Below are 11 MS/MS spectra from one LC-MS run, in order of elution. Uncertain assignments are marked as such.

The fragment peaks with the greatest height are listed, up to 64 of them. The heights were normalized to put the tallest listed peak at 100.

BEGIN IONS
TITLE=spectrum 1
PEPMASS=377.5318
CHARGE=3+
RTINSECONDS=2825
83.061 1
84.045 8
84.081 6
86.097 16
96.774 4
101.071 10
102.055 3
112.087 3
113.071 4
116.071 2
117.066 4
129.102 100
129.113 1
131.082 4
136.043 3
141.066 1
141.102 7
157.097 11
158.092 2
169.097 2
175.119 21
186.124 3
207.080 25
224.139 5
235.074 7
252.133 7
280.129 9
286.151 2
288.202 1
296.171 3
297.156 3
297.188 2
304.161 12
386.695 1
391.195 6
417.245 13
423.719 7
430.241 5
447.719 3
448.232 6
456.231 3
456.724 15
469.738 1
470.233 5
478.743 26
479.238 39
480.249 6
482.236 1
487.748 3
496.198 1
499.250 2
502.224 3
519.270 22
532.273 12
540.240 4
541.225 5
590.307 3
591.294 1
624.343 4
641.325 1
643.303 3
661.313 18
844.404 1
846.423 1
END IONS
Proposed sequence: GVQK[Carbamidomethyl]EDIER
Match confidence: 0.75
Peak annotations: 175.119 -> y1+, 304.161 -> y2+, 417.245 -> y3+, 532.273 -> y4+, 661.313 -> y5+, 423.719 -> y6++, 487.748 -> y7++, 157.097 -> b2+, 158.092 -> y1-NH3+, 286.151 -> y2-H2O+, 643.303 -> y5-H2O+, 479.238 -> y7-NH3++, 129.102 -> a2+, 84.045 -> imm(E-H2O), 86.097 -> imm(L/I), 101.071 -> imm(Q), 102.055 -> imm(E), 112.087 -> imm(R-NH3), 129.113 -> imm(R)

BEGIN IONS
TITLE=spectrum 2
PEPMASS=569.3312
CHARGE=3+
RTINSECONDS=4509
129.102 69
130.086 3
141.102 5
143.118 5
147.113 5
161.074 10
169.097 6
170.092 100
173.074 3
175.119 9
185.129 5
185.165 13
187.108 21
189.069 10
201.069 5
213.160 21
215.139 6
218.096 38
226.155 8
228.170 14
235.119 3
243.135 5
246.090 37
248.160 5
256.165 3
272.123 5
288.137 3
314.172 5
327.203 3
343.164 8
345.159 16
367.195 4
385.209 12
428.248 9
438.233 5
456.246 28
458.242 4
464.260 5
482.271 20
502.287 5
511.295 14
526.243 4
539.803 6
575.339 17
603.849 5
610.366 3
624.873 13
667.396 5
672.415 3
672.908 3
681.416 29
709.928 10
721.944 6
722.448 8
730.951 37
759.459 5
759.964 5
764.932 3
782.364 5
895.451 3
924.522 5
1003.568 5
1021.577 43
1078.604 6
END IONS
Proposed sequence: [Carbamidomethyl]-GMVLVKPNSIKPHTK
Match confidence: 0.65
Could also be: GM[Carbamidomethyl]VLVKPNSIKPHTK 0.05
Positional isomers that this scan does not fully resolve.
Peak annotations, taking the likeliest candidate: 147.113 -> y1+, 248.160 -> y2+, 482.271 -> y4+, 610.366 -> y5+, 924.522 -> y8+, 1021.577 -> y9+, 511.295 -> y9++, 575.339 -> y10++, 624.873 -> y11++, 681.416 -> y12++, 730.951 -> y13++, 246.090 -> b2+, 345.159 -> b3+, 458.242 -> b4+, 129.102 -> y1-H2O+, 130.086 -> y1-NH3+, 464.260 -> y4-H2O+, 1003.568 -> y9-H2O+, 502.287 -> y9-H2O++, 672.415 -> y12-H2O++, 672.908 -> y12-NH3++, 721.944 -> y13-H2O++, 667.396 -> b6-H2O+, 1078.604 -> b10-H2O+, 539.803 -> b10-H2O++, 603.849 -> b11-H2O++, 218.096 -> a2+, 185.165 -> VL-CO internal, 213.160 -> VL internal, 226.155 -> KP internal, 228.170 -> VK internal, 235.119 -> PH internal, 722.448 -> y13-H2O++ iso1

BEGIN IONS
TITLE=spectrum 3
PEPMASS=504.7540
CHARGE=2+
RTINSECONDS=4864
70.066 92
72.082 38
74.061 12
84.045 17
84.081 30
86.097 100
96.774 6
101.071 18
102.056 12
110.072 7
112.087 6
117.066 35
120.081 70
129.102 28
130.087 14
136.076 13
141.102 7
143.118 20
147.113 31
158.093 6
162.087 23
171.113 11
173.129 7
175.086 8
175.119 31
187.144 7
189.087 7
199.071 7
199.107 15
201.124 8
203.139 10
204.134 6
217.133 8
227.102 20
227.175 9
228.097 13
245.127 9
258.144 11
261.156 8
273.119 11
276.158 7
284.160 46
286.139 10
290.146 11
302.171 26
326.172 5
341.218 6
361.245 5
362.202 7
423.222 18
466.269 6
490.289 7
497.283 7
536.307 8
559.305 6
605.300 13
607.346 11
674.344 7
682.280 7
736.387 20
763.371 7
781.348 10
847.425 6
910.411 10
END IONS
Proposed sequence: [Carbamidomethyl]-SQEAIFEK
Match confidence: 0.75
Peak annotations: 147.113 -> y1+, 276.158 -> y2+, 423.222 -> y3+, 536.307 -> y4+, 607.346 -> y5+, 736.387 -> y6+, 273.119 -> b2+, 129.102 -> y1-H2O+, 130.087 -> y1-NH3+, 258.144 -> y2-H2O+, 847.425 -> y7-NH3+, 117.066 -> a1+, 245.127 -> a2+, 84.045 -> imm(E-H2O), 84.081 -> imm(K-NH3), 86.097 -> imm(L/I), 101.071 -> imm(Q), 102.056 -> imm(E), 120.081 -> imm(F)

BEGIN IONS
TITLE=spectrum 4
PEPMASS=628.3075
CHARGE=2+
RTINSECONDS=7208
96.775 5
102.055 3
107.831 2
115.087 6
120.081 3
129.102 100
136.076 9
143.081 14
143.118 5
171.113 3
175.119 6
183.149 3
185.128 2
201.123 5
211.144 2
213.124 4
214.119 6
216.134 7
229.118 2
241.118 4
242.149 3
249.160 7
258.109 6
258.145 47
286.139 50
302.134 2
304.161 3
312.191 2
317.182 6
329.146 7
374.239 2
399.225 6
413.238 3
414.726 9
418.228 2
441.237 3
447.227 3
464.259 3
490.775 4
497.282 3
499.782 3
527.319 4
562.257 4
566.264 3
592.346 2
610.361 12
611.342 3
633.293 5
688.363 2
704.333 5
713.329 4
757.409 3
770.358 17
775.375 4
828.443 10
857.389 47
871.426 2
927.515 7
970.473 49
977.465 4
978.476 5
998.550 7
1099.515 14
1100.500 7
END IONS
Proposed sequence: [Carbamidomethyl]-VEISGFNNYR
Match confidence: 0.85
Error: +0.9 ppm | Intensity explained: 62% | Cleavages seen: 7 of 9 | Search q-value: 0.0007
Peak annotations: 175.119 -> y1+, 566.264 -> y4+, 713.329 -> y5+, 770.358 -> y6+, 857.389 -> y7+, 970.473 -> y8+, 1099.515 -> y9+, 286.139 -> b2+, 399.225 -> b3+, 129.102 -> a1+, 258.145 -> a2+, 201.123 -> IS internal, 102.055 -> imm(E), 120.081 -> imm(F), 136.076 -> imm(Y)

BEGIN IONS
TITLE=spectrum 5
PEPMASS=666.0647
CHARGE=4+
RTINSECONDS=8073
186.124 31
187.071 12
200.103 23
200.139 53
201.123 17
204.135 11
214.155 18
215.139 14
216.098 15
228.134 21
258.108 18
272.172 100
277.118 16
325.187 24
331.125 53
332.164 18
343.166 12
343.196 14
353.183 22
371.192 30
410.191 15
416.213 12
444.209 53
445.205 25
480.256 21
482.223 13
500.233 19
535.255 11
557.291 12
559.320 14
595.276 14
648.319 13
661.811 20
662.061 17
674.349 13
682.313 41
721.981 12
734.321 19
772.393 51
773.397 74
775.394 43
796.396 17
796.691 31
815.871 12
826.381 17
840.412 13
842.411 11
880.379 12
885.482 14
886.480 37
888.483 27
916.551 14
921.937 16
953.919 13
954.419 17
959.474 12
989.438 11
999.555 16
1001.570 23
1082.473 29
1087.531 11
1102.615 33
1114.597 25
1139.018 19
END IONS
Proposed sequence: K[Carbamidomethyl]AQLGEAFEFDRETYHSDGTFR
Match confidence: 0.45
Could also be: [Carbamidomethyl]-KAQLGEAFEFDRETYHSDGTFR 0.20
Positional isomers that this scan does not fully resolve.
Peak annotations, taking the likeliest candidate: 480.256 -> y4+, 595.276 -> y5+, 682.313 -> y6+, 410.191 -> y7++, 815.871 -> y13++, 880.379 -> y14++, 953.919 -> y15++, 989.438 -> y16++, 1082.473 -> y18++, 721.981 -> y18+++, 1139.018 -> y19++, 840.412 -> b14++, 921.937 -> b15++, 661.811 -> parent-NH3++++, 662.061 -> parent-NH3++++ iso1, 954.419 -> y15++ iso1

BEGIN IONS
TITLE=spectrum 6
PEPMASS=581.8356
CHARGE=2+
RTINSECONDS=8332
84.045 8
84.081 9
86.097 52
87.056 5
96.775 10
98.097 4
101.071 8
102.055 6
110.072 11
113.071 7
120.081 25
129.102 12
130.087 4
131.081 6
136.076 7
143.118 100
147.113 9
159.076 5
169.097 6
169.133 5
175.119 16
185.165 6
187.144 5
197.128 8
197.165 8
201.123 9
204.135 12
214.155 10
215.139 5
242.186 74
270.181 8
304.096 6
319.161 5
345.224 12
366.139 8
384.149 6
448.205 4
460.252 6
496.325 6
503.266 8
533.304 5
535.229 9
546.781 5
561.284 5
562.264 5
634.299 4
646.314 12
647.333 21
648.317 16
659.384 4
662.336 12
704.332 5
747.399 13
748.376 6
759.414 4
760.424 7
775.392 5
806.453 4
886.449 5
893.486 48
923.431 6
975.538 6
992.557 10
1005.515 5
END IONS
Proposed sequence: [Carbamidomethyl]-LVSFYHLVK
Match confidence: 0.85
Error: +1.7 ppm | Intensity explained: 54% | Cleavages seen: 6 of 8 | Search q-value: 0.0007
Peak annotations: 147.113 -> y1+, 496.325 -> y4+, 659.384 -> y5+, 806.453 -> y6+, 893.486 -> y7+, 992.557 -> y8+, 270.181 -> b2+, 129.102 -> y1-H2O+, 130.087 -> y1-NH3+, 975.538 -> y8-NH3+, 143.118 -> a1+, 242.186 -> a2+, 535.229 -> SFYH internal, 561.284 -> FYHL internal, 84.081 -> imm(K-NH3), 86.097 -> imm(L/I), 110.072 -> imm(H), 120.081 -> imm(F), 136.076 -> imm(Y)

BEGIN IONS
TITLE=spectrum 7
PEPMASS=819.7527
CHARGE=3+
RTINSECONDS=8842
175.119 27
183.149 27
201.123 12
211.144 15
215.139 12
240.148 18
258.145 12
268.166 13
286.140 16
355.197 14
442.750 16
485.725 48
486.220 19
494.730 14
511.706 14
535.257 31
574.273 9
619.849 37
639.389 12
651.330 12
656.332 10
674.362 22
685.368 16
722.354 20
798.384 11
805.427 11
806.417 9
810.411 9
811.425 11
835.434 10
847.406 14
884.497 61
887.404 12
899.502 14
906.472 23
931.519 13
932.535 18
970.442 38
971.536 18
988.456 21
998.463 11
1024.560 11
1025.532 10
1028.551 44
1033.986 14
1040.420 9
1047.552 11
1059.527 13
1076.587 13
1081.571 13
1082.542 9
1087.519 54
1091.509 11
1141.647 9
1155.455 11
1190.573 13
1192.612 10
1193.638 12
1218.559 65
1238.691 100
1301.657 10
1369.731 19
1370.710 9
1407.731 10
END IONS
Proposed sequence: RLEEAGC[Carbamidomethyl]ATVMPLGSPIGSGQGIR at M+1
Match confidence: 0.90
Intensity explained: 65% | Cleavages seen: 11 of 23 | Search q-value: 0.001
Peak annotations: 175.119 -> y1+, 674.362 -> y7+, 884.497 -> y9+, 442.750 -> y9++, 971.536 -> y10+, 1028.551 -> y11+, 1141.647 -> y12+, 1238.691 -> y13+, 619.849 -> y13++, 1369.731 -> y14+, 685.368 -> y14++, 656.332 -> b6+, 887.404 -> b8+, 988.456 -> b9+, 494.730 -> b9++, 1087.519 -> b10+, 1218.559 -> b11+, 970.442 -> b9-H2O+, 485.725 -> b9-H2O++, 486.220 -> b9-NH3++, 535.257 -> b10-H2O++, 1059.527 -> a10+, 1190.573 -> a11+, 183.149 -> PL-CO internal, 201.123 -> TV internal, 211.144 -> PL internal, 258.145 -> LGS internal, 268.166 -> PLG internal, 355.197 -> PLGS internal

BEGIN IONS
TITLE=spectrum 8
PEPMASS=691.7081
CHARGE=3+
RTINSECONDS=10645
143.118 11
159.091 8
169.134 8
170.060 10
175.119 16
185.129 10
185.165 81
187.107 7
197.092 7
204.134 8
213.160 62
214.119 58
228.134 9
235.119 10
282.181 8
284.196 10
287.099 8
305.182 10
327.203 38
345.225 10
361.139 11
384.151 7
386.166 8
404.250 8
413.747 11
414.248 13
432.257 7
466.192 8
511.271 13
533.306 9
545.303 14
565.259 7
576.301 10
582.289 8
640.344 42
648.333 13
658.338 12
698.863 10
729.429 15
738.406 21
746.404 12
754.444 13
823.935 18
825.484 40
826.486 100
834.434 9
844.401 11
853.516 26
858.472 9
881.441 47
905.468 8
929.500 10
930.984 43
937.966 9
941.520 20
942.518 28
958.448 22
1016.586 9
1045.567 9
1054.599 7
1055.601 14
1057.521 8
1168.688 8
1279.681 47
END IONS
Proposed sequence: VLANGE[Methyl]PVPHLWAVGDVTGK
Match confidence: 0.85
Error: -1.4 ppm | Intensity explained: 35% | Cleavages seen: 10 of 19 | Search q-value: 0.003
Peak annotations: 204.134 -> y2+, 305.182 -> y3+, 404.250 -> y4+, 576.301 -> y6+, 746.404 -> y8+, 1045.567 -> y10+, 1279.681 -> y12+, 640.344 -> y12++, 738.406 -> y14++, 930.984 -> y18++, 213.160 -> b2+, 284.196 -> b3+, 187.107 -> y2-NH3+, 658.338 -> y7-NH3+, 185.165 -> a2+, 228.134 -> AVG internal, 386.166 -> ANGE[Methyl] internal, 159.091 -> imm(W)

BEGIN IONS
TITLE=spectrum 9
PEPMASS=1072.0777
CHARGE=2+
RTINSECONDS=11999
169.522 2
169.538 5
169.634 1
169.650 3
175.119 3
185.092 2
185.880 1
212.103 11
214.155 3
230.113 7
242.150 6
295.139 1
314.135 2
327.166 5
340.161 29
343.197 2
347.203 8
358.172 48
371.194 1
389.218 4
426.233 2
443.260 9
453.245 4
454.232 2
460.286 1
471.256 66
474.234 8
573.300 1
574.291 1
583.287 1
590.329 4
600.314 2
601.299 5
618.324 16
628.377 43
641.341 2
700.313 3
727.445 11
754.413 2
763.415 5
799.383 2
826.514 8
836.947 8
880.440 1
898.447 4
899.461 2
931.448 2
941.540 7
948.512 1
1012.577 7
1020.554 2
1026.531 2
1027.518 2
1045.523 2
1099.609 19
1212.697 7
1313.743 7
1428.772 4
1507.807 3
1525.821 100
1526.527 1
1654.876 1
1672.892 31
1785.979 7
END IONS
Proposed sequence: [Carbamidomethyl]-ATQIFPDTLSADVVPALTAR
Match confidence: 0.65
Peak annotations: 175.119 -> y1+, 347.203 -> y3+, 460.286 -> y4+, 628.377 -> y6+, 727.445 -> y7+, 826.514 -> y8+, 941.540 -> y9+, 1012.577 -> y10+, 1099.609 -> y11+, 1212.697 -> y12+, 1313.743 -> y13+, 1428.772 -> y14+, 1525.821 -> y15+, 763.415 -> y15++, 1672.892 -> y16+, 836.947 -> y16++, 1785.979 -> y17+, 230.113 -> b2+, 358.172 -> b3+, 471.256 -> b4+, 618.324 -> b5+, 931.448 -> b8+, 443.260 -> y4-NH3+, 1507.807 -> y15-H2O+, 754.413 -> y15-H2O++, 1654.876 -> y16-H2O+, 948.512 -> y18-H2O++, 212.103 -> b2-H2O+, 340.161 -> b3-H2O+, 453.245 -> b4-H2O+, 454.232 -> b4-NH3+, 600.314 -> b5-H2O+, 601.299 -> b5-NH3+, 1026.531 -> b9-H2O+, 1027.518 -> b9-NH3+, 590.329 -> a5+, 214.155 -> QI-CO internal, 242.150 -> QI internal, 314.135 -> PDT internal, 343.197 -> TQI internal, 389.218 -> QIF internal

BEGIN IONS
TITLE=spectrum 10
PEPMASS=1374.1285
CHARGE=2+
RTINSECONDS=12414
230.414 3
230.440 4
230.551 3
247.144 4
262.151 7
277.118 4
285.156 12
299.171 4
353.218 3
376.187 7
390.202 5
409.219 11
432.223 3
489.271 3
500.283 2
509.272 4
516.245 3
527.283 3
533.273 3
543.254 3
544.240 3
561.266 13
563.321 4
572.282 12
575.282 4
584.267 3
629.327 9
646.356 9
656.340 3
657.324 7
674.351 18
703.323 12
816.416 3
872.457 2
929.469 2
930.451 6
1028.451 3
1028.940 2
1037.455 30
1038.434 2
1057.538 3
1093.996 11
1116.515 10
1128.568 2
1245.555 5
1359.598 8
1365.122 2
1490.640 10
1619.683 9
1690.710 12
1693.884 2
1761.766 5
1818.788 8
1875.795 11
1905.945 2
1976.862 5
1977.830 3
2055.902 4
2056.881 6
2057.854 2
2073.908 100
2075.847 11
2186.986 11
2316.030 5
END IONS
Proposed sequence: not identified

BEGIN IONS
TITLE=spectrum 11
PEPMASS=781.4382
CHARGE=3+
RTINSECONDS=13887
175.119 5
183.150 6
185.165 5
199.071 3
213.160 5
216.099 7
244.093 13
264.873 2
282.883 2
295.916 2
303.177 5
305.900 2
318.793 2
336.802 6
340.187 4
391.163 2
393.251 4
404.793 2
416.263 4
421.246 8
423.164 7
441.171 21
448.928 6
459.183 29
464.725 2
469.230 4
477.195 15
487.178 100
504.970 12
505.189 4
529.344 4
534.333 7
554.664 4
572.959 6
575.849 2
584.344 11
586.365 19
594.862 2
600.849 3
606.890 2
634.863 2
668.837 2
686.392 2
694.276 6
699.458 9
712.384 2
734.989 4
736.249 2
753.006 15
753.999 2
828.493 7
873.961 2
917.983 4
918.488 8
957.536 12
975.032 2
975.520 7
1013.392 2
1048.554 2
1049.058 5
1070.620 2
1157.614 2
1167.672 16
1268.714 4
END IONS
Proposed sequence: no confident match

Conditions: Enzyme used for proteolysis: trypsin. These are HCD spectra acquired on Q Exactive.